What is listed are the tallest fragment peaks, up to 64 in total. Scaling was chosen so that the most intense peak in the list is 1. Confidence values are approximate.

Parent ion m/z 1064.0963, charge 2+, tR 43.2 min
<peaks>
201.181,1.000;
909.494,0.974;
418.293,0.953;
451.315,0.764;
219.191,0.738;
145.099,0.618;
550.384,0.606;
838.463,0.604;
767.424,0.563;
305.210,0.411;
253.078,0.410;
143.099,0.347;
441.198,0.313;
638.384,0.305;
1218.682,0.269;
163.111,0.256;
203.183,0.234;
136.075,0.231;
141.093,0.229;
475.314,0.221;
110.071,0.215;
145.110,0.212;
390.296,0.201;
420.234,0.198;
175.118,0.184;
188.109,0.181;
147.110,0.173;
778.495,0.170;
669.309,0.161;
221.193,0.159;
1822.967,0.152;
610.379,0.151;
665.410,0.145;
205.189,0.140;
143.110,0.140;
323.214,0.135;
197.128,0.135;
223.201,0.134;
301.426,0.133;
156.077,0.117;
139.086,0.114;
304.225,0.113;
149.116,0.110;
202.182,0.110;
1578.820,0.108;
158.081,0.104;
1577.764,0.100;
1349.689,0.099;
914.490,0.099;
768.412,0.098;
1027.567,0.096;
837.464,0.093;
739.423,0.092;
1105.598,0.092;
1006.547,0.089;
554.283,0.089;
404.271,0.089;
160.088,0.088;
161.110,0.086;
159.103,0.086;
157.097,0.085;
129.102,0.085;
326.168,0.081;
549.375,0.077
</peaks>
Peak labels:
| m/z | ion |
|---|---|
| 451.315 | y1 +K[iTRAQ8plex] |
| 550.384 | y2 +V |
| 665.410 | y3 +D |
| 778.495 | y4 +I |
| 1218.682 | y8 |
| 418.293 | b1 +[iTRAQ8plex]-L |
| 475.314 | b2 +G |
| 638.384 | b3 +Y |
| 767.424 | b4 +E |
| 838.463 | b5 +A |
| 909.494 | b6 +A |
| 1006.547 | b7 +P |
| 1105.598 | b8 +V |
| 1349.689 | b10 +ED |
| 390.296 | a1 |
| 610.379 | a3 |
| 739.423 | a4 |
| 197.128 | internal PV |
| 326.168 | internal PVE |
| 441.198 | internal PVED |
| 554.283 | internal PVEDI |
| 669.309 | internal PVEDID |
| 136.075 | immonium Y |
| 305.210 | intact tag |
Match: [iTRAQ8plex]-LGYEAAPVEDIDVK[iTRAQ8plex] - 99%
PTMs: an iTRAQ 8-plex tag on the N-terminus and an iTRAQ 8-plex tag on K14
Theoretical neutral mass: 2126.1721 Da
Mass error: +2.8 ppm
Bonds covered: 12 of 13
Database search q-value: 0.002
Measured neutral mass: 2126.178 Da

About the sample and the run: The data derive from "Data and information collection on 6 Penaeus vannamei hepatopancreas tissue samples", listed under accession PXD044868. Sample from Penaeus vannamei. Proteolysis was carried out with trypsin. Data acquired on Q Exactive HF.